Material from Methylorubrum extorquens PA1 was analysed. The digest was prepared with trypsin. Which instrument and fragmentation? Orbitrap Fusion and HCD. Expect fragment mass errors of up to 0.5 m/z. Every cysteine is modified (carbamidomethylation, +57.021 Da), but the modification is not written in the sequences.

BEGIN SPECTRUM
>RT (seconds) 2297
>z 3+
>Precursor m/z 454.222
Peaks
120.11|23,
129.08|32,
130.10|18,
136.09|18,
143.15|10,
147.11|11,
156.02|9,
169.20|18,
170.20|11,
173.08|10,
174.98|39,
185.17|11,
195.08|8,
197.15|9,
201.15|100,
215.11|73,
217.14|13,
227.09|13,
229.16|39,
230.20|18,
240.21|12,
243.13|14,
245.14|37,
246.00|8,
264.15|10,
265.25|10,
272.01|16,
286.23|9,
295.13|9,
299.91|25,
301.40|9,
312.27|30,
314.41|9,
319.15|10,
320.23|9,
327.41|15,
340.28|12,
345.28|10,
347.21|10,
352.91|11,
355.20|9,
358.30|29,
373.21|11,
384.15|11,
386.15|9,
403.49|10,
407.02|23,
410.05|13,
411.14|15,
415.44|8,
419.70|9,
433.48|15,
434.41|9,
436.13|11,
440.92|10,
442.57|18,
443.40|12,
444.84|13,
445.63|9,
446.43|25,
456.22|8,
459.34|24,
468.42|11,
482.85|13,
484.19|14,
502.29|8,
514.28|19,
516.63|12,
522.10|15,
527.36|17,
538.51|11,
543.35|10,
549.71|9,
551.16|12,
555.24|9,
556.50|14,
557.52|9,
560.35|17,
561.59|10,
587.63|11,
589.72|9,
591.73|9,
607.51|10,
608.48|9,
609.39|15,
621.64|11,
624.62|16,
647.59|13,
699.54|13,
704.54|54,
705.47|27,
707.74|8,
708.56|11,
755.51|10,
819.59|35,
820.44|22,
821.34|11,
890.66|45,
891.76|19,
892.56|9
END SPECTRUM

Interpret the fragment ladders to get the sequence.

A precursor at m/z 454.222 with charge 3+ means a neutral mass of 1359.644 Da.

The y series is read from the C-terminus and starts from water plus a proton (19.018):
y1 174.98: +155.96 = R
y2 312.27: +137.29 = H
y3 459.34: +147.07 = F
y4 560.35: +101.01 = T
y5 647.59: +87.24 = S
y6 704.54: +56.95 = G
y7 819.59: +115.05 = D
y8 890.66: +71.07 = A
Last y ion to MH+: 469.99 = a gap of unknown composition

b series read N-terminus first; origin at a proton (1.007):
b2 243.13: +242.12 = a gap (could be E + L/I, or K/Q + N, in either order)
b3 358.30: +115.17 = D

From b 358.30, y 890.66 and the neutral mass: 112.70 = L/I

That gives <gap 242.12>DLADGSTFHR; these steps do not settle the rest. L stands for leucine or isoleucine, which have the same mass.

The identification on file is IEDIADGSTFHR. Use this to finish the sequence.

The gap of 242.12 is IE, calculated 242.127.
Calculated mass 1359.642 Da; observed 1359.644 Da.

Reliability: 0.99
What each peak is: 120.11 immonium F; 174.98 y1; 215.11 a2; 243.13 b2; 312.27 y2; 352.91 y6++; 358.30 b3; 459.34 y3; 560.35 y4; 624.62 y11++; 647.59 y5; 704.54 y6; 705.47 y6 iso1; 819.59 y7; 820.44 y7 iso1; 890.66 y8; 891.76 y8 iso1